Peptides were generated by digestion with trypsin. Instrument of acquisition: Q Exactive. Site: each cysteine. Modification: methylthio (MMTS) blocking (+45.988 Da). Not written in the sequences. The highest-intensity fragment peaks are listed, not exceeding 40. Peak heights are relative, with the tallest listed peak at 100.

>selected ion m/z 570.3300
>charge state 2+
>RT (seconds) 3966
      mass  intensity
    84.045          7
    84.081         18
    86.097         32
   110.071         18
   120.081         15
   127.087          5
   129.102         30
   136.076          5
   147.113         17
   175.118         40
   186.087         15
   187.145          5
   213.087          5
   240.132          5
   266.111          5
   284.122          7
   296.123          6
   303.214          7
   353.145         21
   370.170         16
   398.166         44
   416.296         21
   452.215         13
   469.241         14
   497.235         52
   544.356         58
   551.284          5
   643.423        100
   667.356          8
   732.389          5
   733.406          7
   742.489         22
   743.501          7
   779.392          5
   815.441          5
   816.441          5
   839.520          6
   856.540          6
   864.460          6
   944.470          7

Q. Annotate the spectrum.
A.
y1 +R: 175.118
y2 +K: 303.214
y3 +L: 416.296
y4 +Q: 544.356
y5 +V: 643.423
y6 +V: 742.489
y7 +N: 856.540
b2 +(-17.03)-QT: 213.087
b3 +A: 284.122
b4 +N: 398.166
b5 +V: 497.235
b3-18: 266.111
a1: 84.045
a4: 370.170
a5: 469.241
internal AN: 186.087
immonium K-17: 84.081
immonium L/I: 86.097

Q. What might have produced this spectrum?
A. (-17.03)-QTANVVQLKR
Chance of being right: 0.99
Other possibilities: n/a

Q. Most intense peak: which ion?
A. At m/z 643.423: y5, corresponding to the last 5 residues (VQLKR), charge 1+.

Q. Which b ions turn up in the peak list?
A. b2, b3, b4 and b5.

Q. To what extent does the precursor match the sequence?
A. Taking 570.3302 as the calculated m/z, the error equals -0.4 ppm.